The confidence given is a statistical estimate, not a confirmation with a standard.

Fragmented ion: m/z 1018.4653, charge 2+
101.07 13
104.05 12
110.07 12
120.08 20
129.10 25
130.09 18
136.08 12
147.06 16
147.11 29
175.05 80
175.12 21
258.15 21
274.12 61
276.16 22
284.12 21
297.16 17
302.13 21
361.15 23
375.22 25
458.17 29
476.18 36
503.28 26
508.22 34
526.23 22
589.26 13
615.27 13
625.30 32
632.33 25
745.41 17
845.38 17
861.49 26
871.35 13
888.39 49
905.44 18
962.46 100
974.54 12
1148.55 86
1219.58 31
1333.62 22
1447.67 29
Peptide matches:
1. (+43.01)-MVSDINNAWGC(+57.02)LEQVEK | near certain, 99%
PTMs: carbamylation on the N-terminus and carbamidomethylation on C11 | Monoisotopic mass: 2034.9139 Da | Precursor mass error: +1.0 ppm | Matched intensity: 78% | Backbone bonds with an ion: 16 of 16 | Source protein: Alpha-actinin-1 (ACTN1, P12814) | Taxon: Homo sapiens | Neutral mass: 2034.916 Da
Peak annotations:
| m/z | ion |
|---|---|
| 962.46 | y8 |
| 1148.55 | y9 |
| 175.05 | b1 |
| 274.12 | b2 |
| 888.39 | b8 |
| 476.18 | b4 |
| 1219.58 | y10 |
| 147.11 | y1 |
| 1447.67 | y12 |
| 458.17 | b4-H2O |
| 503.28 | y4 |
| 632.33 | y5 |
| 129.10 | y1-H2O |
| 375.22 | y3 |
| 361.15 | b3 |
| 276.16 | y2 |
| 1333.62 | y11 |
| 284.12 | internal VSD-H2O |
| 258.15 | y2-H2O |
| 302.13 | internal VSD |
| 905.44 | y7 |
| 130.09 | y1-NH3 |
| 745.41 | y6 |
| 147.06 | a1 |
| 101.07 | Q immonium |
| 589.26 | b5 |
| 104.05 | M immonium |

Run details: The analysed material came from Homo sapiens. Sample details: material: cell line; strain: SNU119. The enzyme used for digestion was trypsin. Dissociation method: HCD.